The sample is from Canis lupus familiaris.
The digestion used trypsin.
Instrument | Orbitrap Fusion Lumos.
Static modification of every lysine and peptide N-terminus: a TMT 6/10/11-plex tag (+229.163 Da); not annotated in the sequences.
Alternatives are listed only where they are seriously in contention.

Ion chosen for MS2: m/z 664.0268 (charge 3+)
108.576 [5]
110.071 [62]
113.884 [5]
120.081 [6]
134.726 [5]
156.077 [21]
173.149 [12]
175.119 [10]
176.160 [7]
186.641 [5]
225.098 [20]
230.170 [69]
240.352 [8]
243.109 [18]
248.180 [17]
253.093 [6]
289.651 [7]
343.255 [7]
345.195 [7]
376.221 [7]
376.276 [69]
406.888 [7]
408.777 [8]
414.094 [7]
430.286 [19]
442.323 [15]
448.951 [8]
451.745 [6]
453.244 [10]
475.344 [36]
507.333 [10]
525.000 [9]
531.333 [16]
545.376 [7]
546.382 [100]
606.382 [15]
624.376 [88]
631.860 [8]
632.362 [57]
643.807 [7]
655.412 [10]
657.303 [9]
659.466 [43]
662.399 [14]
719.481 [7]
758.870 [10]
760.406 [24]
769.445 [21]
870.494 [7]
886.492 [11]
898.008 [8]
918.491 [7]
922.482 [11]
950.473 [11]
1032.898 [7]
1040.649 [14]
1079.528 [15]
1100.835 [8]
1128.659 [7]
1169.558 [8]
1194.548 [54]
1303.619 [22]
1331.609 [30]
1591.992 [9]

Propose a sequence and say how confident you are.
SLTNDW(+3.99)EDHLAVK (confidence 90%)

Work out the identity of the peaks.
y3 = 546.382, y1 = 376.276, tag ion = 230.170, H immonium = 110.071, b8 = 1194.548, y4 = 659.466, y2 = 475.344, b9 = 1331.609, b5 = 760.406, a9 = 1303.619, internal DH-CO = 225.098, b2 = 430.286, b3 = 531.333, b7 = 1079.528, b6 = 950.473, a6 = 922.482, b9-H2O++ = 657.303, internal DH = 253.093

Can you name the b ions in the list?
b2, b3, b5, b6, b7, b8 and b9.